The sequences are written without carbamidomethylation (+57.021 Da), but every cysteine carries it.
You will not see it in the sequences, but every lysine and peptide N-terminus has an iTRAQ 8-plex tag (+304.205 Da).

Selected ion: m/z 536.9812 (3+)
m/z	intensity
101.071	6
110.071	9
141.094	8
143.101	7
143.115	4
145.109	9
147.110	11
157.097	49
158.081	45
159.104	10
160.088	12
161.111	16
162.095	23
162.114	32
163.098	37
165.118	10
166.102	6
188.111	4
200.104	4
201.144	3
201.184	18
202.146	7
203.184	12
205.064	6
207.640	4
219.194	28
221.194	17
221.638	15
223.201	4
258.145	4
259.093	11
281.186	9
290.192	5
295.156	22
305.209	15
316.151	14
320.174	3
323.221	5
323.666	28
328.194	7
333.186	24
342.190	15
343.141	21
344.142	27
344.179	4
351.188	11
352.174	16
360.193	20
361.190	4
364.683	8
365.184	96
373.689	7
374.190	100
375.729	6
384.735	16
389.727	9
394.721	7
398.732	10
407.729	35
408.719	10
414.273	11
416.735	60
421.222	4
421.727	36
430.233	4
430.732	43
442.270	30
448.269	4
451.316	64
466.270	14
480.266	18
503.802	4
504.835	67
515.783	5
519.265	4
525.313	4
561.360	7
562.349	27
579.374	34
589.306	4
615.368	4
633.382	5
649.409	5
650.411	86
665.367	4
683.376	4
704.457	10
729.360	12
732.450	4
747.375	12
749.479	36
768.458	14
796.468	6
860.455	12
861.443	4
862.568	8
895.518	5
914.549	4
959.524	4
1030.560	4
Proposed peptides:
#1 HM[Oxidation]GTIVAQK, very high, 99%
Chemical formula: C56[13C]14H121N19[15N]2O19S; Monoisotopic mass: 1607.9279 Da; Precursor mass error: -3.8 ppm; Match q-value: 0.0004; Stretches of unproven order: none
Annotated peaks: b(4)^2 = 374.190 | b(4)-H2O^2 = 365.184 | y(3) = 650.411 | y(1) = 451.316 | b(5)^2 = 430.732 | y(4) = 749.479 | b(5)-H2O^2 = 421.727 | y(2) = 579.374 | b(1) = 442.270 | b(3)^2 = 323.666 | y(2)-NH3 = 562.349 | b(2)^2 = 295.156 | b(6)^2 = 480.266 | b(1)^2 = 221.638 | whole tag = 305.209 | b(4)-H2O = 729.360 | b(5) = 860.455 | b(4) = 747.375 | a(1) = 414.273 | imm H = 110.071 | y(5) = 862.568 | y(2)-H2O = 561.360 | internal-M[Oxidation]G = 205.064 | imm Q = 101.071 | b(7)^2 = 515.783 | y(3)-NH3 = 633.382 | y(2)^2 = 290.192 | b(6) = 959.524 | b(7) = 1030.560 | b(2) = 589.306 | y(4)-NH3 = 732.450 | internal-AQ = 200.104 | b(4)-CH4SO = 683.376

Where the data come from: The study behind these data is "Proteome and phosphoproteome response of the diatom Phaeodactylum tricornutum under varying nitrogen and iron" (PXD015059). Taxon: Phaeodactylum tricornutum. Experimental condition: material: cells. The digestion used trypsin. For these measurements the instrument was LTQ Orbitrap Velos.